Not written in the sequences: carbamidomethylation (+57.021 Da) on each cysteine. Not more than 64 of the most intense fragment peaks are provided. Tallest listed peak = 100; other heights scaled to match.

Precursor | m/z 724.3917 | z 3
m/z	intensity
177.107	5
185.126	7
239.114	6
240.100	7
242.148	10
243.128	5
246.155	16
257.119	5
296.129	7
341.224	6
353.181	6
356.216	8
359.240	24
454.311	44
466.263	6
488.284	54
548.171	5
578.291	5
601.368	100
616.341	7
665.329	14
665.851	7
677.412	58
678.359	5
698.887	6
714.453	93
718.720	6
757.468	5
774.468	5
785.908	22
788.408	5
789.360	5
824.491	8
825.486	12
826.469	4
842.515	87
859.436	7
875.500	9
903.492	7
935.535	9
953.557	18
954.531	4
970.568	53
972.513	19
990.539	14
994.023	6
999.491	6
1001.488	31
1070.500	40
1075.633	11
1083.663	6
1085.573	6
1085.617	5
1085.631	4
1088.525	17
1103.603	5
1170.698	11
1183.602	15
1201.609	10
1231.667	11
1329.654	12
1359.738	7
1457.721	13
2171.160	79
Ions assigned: b2 185.13 | y2 246.16 | LIE internal 356.22 | y3 359.24 | b4 454.31 | y4 488.28 | y5 601.37 | b12-H3PO4^2 616.34 | b12^2 665.33 | b7-H3PO4 677.41 | y12^2 698.89 | y6 714.45 | precursor-NH3^3 718.72 | b8-H3PO4 774.47 | b14^2 785.91 | y7-H2O 824.49 | y7-NH3 825.49 | y7 842.52 | y15^2 859.44 | b9-H3PO4 903.49 | y8-NH3 953.56 | y8 970.57 | b10-H3PO4 990.54 | y17^2 994.02 | b9 1001.49 | b10-H2O 1070.50 | y9 1083.66 | b10 1088.53 | b11-H3PO4 1103.60 | y10 1170.70 | b11-H2O 1183.60 | b11 1201.61 | b12-H3PO4 1231.67 | b12 1329.65 | b13-H3PO4 1359.74 | b13 1457.72 | precursor 2171.16
Peptide candidates: {"LAIRPGS(+79.97)PESLQQLIEIAR": "99%"}
Molecular formula: C92H160N27O31P; Mass error: +1.0 ppm; Residues the ladder does not order: L1-A2, I3-R4, P5-S7, P8-E9, A18-R19

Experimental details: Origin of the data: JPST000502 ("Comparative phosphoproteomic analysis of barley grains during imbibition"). The sample: organism: Hordeum vulgare; strain: Golden Promise; material: embryo; extract: phosphopeptide enrichment (HAMMOC, titania). Digest: trypsin. Run on TripleTOF 5600.